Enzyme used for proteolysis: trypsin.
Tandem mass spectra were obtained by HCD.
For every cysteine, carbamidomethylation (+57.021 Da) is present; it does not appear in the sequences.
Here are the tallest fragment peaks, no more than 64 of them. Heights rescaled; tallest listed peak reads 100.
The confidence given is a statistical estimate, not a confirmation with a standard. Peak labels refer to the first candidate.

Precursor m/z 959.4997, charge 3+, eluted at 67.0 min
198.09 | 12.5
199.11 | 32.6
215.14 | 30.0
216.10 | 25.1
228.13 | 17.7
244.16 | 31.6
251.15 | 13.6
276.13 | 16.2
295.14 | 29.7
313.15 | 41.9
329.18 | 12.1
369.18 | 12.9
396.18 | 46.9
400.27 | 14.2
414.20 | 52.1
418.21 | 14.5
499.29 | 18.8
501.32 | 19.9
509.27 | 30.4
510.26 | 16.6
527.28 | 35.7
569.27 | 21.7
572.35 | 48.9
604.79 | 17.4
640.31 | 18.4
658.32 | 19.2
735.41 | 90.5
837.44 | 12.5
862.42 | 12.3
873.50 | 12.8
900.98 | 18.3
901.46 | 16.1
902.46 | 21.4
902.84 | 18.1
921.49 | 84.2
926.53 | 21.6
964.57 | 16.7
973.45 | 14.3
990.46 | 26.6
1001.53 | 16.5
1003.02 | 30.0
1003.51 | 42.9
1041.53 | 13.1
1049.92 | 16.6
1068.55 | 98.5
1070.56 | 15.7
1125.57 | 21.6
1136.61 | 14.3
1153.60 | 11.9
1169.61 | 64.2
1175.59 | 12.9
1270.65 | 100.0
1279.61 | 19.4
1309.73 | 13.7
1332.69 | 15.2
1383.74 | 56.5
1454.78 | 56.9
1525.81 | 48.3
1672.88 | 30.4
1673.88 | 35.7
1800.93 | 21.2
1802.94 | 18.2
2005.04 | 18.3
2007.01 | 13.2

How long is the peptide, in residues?
It contains 26 residues.

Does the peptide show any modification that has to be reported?
No, none to report.

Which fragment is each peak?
[(244.16, "y2+ +PK"), (400.27, "y3+ +R"), (501.32, "y4+ +T"), (572.35, "y5+ +A"), (735.41, "y6+ +Y"), (921.49, "y7+ +W"), (1068.55, "y8+ +F"), (1169.61, "y9+ +T"), (1270.65, "y10+ +T"), (1383.74, "y11+ +L"), (1454.78, "y12+ +A"), (1525.81, "y13+ +A"), (1672.88, "y14+ +F"), (1800.93, "y16+ +GA"), (900.98, "y16++"), (2005.04, "y18+ +GF"), (1003.02, "y18++"), (1175.59, "y21++ +TLM"), (215.14, "b2+ +TL"), (527.28, "b5+ +PTN"), (509.27, "b5-H2O+"), (499.29, "a5+"), (198.09, "int. TN-H2O"), (199.11, "int. PT"), (216.10, "int. TN"), (276.13, "int. FGA"), (295.14, "int. PTN-H2O"), (313.15, "int. PTN"), (329.18, "int. NTL"), (414.20, "int. PTNT"), (658.32, "int. PTNTLM"), (1673.88, "y14+ M+1")]

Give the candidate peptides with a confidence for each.
- TLPTNTLMGFGAFAALTTFWYATRPK - 99%